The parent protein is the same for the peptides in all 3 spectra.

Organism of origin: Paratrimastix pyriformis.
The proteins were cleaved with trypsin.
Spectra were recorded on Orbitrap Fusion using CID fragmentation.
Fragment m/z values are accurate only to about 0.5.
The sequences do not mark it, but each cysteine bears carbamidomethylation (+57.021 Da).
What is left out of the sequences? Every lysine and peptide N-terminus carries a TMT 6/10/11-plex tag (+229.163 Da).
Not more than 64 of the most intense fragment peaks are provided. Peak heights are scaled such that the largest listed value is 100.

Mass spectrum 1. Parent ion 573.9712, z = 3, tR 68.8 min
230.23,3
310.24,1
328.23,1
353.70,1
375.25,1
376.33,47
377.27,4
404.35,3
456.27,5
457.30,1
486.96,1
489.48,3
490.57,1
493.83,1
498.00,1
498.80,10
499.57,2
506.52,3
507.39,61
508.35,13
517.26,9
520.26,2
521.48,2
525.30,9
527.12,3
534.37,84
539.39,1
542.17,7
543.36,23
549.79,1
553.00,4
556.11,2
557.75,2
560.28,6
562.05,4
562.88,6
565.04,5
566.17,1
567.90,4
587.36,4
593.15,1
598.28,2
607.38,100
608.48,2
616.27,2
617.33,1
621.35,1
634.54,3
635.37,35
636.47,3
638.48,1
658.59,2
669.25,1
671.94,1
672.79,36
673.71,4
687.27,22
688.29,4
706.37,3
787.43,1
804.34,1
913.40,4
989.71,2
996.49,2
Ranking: {"AADEAPETAGAMK": "99%"}
What each peak is:
- y1, 376.33
- y1 M+1, 377.27
- y6++, 404.35
- b8-H2O++, 498.80
- y2, 507.39
- y2 M+1, 508.35
- y8++, 517.26
- b9-H2O++, 534.37
- b9++, 543.36
- y9++, 553.00
- y3-H2O, 560.28
- b10-H2O++, 562.88
- b11++, 607.38
- y4, 635.37
- y4 M+1, 636.47
- b12++, 672.79
- b5, 687.27
- b5 M+1, 688.29
- y5, 706.37
- b7, 913.40

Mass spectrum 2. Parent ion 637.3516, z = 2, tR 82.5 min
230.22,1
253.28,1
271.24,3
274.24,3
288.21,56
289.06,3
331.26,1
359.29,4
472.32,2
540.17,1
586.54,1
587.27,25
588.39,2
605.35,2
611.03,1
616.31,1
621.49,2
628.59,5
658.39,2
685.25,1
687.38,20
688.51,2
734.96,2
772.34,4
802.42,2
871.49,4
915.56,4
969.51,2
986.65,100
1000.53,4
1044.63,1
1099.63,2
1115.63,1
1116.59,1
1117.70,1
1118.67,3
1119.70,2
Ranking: {"ELDANVDLR": "99%"}
What each peak is:
- y2-NH3, 271.24
- y2, 288.21
- a1, 331.26
- b1, 359.29
- b2, 472.32
- b3, 587.27
- b3 M+1, 588.39
- precursor-H2O++, 628.59
- b4, 658.39
- y6, 687.38
- y6 M+1, 688.51
- b5, 772.34
- y7, 802.42
- b6, 871.49
- y8, 915.56
- b7, 986.65
- b8, 1099.63

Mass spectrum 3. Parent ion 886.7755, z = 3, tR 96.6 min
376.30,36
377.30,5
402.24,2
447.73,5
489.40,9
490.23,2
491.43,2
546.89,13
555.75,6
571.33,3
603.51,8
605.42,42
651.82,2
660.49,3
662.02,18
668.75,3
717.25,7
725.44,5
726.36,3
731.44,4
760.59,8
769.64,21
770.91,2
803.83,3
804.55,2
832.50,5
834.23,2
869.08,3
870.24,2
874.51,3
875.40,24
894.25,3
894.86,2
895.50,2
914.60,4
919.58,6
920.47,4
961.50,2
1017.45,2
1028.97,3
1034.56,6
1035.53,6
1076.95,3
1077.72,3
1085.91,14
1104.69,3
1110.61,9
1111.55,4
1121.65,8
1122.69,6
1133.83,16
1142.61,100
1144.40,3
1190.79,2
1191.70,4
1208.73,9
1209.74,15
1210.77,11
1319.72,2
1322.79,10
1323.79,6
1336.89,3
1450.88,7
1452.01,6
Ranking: {"AAAQCYSEVLQSSDSDNNIK": "99%"}
What each peak is:
- y1, 376.30
- y1 M+1, 377.30
- y2, 489.40
- y2 M+1, 490.23
- b4, 571.33
- y3, 603.51
- b10++, 662.02
- y11++, 725.44
- b5, 731.44
- b12-H2O++, 760.59
- b12++, 769.64
- y5, 832.50
- y6, 919.58
- y6 M+1, 920.47
- y7, 1034.56
- b18++, 1085.91
- y8-NH3, 1104.69
- b8, 1110.61
- b8 M+1, 1111.55
- y8, 1121.65
- y8 M+1, 1122.69
- y9, 1208.73
- b9, 1209.74
- b9 M+1, 1210.77
- y10-NH3, 1319.72
- b10, 1322.79
- b10 M+1, 1323.79
- y10, 1336.89
- b11, 1450.88
- b11 M+1, 1452.01

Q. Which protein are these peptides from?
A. Coatomer subunit beta (PAPYR_2611, A0ABQ8US33).

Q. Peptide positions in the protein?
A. AAAQCYSEVLQSSDSDNNIK (265-284), ELDANVDLR (549-557), AADEAPETAGAMK (582-594).

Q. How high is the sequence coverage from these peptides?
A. 4% coverage, from 42 of 1014 residues.